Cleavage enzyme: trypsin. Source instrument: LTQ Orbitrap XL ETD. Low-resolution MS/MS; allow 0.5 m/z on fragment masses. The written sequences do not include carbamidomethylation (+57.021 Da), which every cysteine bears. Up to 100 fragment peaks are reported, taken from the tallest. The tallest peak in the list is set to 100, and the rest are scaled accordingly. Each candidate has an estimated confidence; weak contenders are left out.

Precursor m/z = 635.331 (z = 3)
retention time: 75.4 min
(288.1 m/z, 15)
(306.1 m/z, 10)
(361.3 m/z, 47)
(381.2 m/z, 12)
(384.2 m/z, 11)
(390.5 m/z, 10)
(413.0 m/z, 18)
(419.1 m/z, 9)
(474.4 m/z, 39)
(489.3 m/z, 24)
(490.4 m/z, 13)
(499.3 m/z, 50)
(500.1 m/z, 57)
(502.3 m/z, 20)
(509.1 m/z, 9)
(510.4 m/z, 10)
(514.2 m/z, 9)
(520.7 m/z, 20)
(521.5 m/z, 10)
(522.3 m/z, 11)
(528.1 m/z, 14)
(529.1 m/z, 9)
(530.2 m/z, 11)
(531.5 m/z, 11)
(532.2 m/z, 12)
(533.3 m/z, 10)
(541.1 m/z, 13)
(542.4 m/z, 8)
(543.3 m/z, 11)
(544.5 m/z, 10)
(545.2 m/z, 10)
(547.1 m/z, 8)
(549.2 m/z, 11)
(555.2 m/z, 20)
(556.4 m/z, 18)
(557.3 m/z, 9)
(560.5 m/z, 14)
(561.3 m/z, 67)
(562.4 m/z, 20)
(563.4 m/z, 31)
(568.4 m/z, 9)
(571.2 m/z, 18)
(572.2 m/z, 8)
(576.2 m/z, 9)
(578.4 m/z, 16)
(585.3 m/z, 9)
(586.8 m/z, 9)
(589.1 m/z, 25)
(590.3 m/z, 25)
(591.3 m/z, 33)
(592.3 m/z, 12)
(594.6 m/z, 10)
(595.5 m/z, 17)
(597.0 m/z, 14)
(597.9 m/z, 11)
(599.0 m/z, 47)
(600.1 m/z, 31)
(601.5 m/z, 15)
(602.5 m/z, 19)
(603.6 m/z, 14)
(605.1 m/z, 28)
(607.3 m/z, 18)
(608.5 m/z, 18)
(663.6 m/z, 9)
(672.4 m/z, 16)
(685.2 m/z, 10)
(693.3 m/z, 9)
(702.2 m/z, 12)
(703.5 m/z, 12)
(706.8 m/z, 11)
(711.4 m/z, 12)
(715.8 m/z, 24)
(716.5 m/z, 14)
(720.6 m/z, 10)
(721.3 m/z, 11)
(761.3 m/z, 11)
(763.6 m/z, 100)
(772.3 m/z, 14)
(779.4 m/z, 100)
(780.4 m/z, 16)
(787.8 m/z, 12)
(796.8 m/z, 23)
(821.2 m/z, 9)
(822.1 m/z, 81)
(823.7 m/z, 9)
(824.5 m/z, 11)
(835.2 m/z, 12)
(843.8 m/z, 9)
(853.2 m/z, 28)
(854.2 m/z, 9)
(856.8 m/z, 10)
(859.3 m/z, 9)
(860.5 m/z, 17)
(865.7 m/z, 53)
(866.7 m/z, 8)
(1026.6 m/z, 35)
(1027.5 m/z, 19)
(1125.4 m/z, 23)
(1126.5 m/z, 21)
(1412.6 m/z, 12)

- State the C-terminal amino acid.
  Residue: arginine (R).

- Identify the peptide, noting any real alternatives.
  - AQLADPDLSDVFASLVSR, probability 99%

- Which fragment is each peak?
  y7 = 779.4 | b15-H2O(2+) = 763.6 | b16(2+) = 822.1 | y5 = 561.3 | b17(2+) = 865.7 | b5 = 499.3 | y3 = 361.3 | y4 = 474.4 | b10 = 1026.6 | b11(2+) = 563.4 | y16(2+) = 853.2 | b14(2+) = 715.8 | y5 13C = 562.4 | b10 13C = 1027.5 | y8-H2O = 860.5 | b13(2+) = 672.4 | y7 13C = 780.4 | b15(2+) = 772.3 | b14-H2O = 1412.6 | b7 = 711.4 | y13(2+) = 703.5 | y5-H2O = 543.3 | b4 = 384.2 | a6 = 568.4 | b7-H2O = 693.3

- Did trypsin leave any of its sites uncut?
  Missed cleavages: none.

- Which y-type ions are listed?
  y3, y4, y5, y7, y13 and y16.

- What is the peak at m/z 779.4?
  m/z 779.4 is y7: the last 7 residues (FASLVSR), charge 1+.